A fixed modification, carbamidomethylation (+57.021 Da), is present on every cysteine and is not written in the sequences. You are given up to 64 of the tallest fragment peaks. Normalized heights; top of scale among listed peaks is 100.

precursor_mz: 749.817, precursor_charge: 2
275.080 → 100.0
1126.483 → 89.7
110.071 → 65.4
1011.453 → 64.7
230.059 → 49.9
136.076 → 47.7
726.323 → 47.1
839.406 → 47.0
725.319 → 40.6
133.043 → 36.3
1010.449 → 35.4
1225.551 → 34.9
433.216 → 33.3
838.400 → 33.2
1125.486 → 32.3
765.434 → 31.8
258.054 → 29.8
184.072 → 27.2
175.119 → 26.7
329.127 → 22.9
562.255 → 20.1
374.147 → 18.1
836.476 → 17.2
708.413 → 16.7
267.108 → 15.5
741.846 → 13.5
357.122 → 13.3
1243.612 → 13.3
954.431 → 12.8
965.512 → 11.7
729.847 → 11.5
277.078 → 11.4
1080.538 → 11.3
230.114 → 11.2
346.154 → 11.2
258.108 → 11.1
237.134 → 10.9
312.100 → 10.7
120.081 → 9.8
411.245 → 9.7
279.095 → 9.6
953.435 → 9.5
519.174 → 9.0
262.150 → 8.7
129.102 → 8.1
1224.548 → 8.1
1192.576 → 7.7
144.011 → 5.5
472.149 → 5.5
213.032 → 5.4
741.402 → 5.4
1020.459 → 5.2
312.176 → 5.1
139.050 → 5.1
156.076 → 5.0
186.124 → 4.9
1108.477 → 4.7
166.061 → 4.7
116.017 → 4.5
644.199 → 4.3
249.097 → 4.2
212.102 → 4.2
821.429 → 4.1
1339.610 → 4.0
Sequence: CNVDGDIYEGNSR (99%)
Modified residues: only the fixed ones
Intensity explained: 40%
Bond coverage: 10 of 12
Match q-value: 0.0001
Precursor neutral mass: 1497.619 Da
Stretches of unproven order: C1-N2, G10-N11
Fragment annotation: 275.080 b2; 136.076 imm Y; 725.319 y6; 133.043 a1; 1010.449 y9; 433.216 y4; 838.400 y7; 1125.486 y10; 258.054 b2-NH3; 175.119 y1; 562.255 y5; 374.147 b3; 357.122 b3-NH3; 346.154 a3; 953.435 y8; 262.150 y2; 1224.548 y11; 472.149 b4-NH3; 644.199 b6-NH3

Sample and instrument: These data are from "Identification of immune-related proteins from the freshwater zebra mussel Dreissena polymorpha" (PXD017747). Sample organism: Dreissena polymorpha. Protease used: trypsin. Spectra from Q Exactive HF.